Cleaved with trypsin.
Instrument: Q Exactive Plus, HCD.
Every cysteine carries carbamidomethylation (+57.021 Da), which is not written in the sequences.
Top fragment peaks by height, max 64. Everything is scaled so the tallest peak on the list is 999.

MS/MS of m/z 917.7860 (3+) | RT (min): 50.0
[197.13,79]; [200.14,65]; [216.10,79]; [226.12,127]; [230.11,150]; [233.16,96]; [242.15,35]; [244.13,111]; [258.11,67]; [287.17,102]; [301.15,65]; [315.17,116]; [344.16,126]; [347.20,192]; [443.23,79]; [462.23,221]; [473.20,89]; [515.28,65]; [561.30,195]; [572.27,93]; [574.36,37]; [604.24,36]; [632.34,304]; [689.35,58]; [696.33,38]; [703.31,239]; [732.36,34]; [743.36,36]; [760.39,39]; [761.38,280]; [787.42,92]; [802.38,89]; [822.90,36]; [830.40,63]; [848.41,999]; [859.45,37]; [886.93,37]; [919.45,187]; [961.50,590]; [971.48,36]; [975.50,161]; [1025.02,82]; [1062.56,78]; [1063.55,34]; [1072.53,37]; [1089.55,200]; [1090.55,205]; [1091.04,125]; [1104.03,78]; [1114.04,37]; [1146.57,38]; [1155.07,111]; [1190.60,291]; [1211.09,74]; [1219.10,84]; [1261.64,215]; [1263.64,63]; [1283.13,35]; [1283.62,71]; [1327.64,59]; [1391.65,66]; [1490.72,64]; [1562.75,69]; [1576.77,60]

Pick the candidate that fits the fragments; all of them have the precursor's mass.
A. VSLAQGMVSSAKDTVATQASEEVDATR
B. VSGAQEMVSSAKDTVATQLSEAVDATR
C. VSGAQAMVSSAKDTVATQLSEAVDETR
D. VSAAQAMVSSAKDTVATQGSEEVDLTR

B, sequence VSGAQEMVSSAKDTVATQLSEAVDATR. Matched b and y ions by option: 4 for A, 26 for B, 7 for C and 1 for D.

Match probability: 99%
Peak assignments:
ion	m/z
y3	347.20
y4	462.23
y5	561.30
y6	632.34
y7	761.38
y8	848.41
y9	961.50
y10	1089.55
y11	1190.60
y12	1261.64
y15	1576.77
y19++	975.50
y20++	1025.02
y21++	1090.55
y22++	1155.07
y23++	1219.10
y25++	1283.13
b3	244.13
b4	315.17
b5	443.23
b6	572.27
b7	703.31
b8	802.38
b14	1391.65
b14++	696.33
b15	1490.72
y7-H2O	743.36
y8-H2O	830.40
y10-NH3	1072.53
b3-H2O	226.12
b17-H2O++	822.90
b18-H2O++	886.93
a4	287.17
internal AK	200.14
internal SGA	216.10
internal TQ	230.11
internal QL	242.15
internal QE	258.11
internal ATQ	301.15
internal SGAQ	344.16
y25++ 13C	1283.62